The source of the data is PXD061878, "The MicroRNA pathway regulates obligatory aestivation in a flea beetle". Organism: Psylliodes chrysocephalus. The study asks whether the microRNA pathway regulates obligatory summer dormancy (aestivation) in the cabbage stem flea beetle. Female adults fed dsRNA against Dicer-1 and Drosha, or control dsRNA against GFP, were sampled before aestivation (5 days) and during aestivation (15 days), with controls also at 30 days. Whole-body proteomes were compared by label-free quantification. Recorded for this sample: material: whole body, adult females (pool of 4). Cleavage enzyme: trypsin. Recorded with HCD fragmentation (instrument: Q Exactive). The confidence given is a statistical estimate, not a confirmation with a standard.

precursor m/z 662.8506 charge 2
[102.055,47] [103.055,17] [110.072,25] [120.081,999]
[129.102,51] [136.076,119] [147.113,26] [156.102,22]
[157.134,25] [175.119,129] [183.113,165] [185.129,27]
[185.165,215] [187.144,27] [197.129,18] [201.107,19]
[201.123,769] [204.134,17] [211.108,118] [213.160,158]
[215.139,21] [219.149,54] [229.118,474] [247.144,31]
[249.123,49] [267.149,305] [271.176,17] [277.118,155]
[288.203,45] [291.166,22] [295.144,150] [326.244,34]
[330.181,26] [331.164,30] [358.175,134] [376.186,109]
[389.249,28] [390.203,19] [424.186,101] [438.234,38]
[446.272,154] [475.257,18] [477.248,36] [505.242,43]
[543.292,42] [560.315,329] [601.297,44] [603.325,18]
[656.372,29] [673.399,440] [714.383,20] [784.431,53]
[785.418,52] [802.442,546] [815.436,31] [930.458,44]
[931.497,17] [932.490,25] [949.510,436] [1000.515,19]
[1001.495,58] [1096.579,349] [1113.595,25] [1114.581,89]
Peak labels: a1 102.055, imm(F) 120.081, y1 175.119, int TL-CO 187.144, int TL-H2O 197.129, a2 201.123, b2-H2O 211.108, int TL 215.139, int VF-CO 219.149, b2 229.118, int VF 247.144, int FE-CO 249.123, int FF-CO 267.149, y2-NH3 271.176, int FE 277.118, y2 288.203, int FF 295.144, b3-H2O 358.175, b3 376.186, y3 389.249, int FEL 390.203, int FFE 424.186, y4 446.272, y8^2+ 475.257, b4-H2O 505.242, y5-NH3 543.292, y5 560.315, y6-NH3 656.372, y6 673.399, y7-H2O 784.431, y7-NH3 785.418, y7 802.442, y8-H2O 931.497, y8-NH3 932.490, y8 949.510, y9 1096.579
Putative IDs:
1. EVFFELNGTLR [very strong, 99%]
Modifications: none
Elemental formula: C61H93N15O18
Theoretical neutral mass: 1323.6823 Da
Precursor mass error: +3.3 ppm
Bonds covered: 9 of 10
Protein match: Pyruvate carboxylase (PSYICH_LOCUS11609, A0A9P0CYZ9)
Protein's organism: Psylliodes chrysocephalus
Residues whose order the peaks leave open: E1-V2